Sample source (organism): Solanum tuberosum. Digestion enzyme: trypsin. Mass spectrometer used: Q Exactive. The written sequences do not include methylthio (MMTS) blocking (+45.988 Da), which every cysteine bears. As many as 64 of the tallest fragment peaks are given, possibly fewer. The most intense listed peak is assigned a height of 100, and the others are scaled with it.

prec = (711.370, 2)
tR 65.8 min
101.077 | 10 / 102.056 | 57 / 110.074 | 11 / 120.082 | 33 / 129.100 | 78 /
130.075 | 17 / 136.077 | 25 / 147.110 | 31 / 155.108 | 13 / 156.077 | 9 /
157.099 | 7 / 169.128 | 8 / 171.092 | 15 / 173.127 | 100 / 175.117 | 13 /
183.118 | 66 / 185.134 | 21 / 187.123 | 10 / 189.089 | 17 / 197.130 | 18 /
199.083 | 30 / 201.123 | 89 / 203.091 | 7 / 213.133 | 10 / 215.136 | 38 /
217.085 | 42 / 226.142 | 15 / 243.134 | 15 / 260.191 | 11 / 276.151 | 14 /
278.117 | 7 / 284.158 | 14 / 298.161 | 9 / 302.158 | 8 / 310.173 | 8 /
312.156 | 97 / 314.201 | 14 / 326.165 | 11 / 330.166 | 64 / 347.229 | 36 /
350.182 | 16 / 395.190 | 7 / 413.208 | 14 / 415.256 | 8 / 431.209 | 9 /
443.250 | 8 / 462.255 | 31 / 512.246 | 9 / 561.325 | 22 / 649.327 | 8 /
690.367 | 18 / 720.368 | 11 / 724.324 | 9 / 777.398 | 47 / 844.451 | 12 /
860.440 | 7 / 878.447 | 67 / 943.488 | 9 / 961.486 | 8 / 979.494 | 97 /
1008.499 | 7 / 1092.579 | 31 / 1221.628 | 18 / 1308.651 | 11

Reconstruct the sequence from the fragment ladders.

In neutral form, the 2+ precursor at m/z 711.370 has a mass of 1420.725 Da.

y-ion ladder, read starting at the C-terminus, from H2O plus a proton (19.018):
y1 147.110: +128.092 = K
y3 347.229: +200.119 = possibly L/I + S, or T + V
y4 462.255: +115.026 = D
y5 561.325: +99.070 = V
y6 690.367: +129.042 = E
y7 777.398: +87.031 = S
y8 878.447: +101.049 = T
y9 979.494: +101.047 = T
y10 1092.579: +113.085 = L/I
y11 1221.628: +129.049 = E
y12 1308.651: +87.023 = S
Taking the last y ion from MH+ leaves 113.08 = L/I

b series (read from the N-terminus; start 1.007, a proton):
b2 201.123: +200.116 = possibly L/I + S, or T + V
b3 330.166: +129.043 = E
b4 443.250: +113.084 = L/I

What the steps support is LSELTTSEVD[gap 200.119]K; they leave the rest open. Mass does not tell L from I, so L stands for either.

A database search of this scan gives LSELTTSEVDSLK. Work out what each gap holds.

SL accounts for the 200.119 gap (calc. 200.116).
Calculated mass 1420.730 Da; observed 1420.725 Da.

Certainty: 99%
Fragment ions:
102.056 → imm. E
147.110 → y1
173.127 → a2
189.089 → internal-TS
201.123 → b2
243.134 → internal-EL
312.156 → b3-H2O
330.166 → b3
347.229 → y3
415.256 → a4
443.250 → b4
462.255 → y4
561.325 → y5
690.367 → y6
777.398 → y7
860.440 → y8-H2O
878.447 → y8
961.486 → y9-H2O
979.494 → y9
1092.579 → y10
1221.628 → y11
1308.651 → y12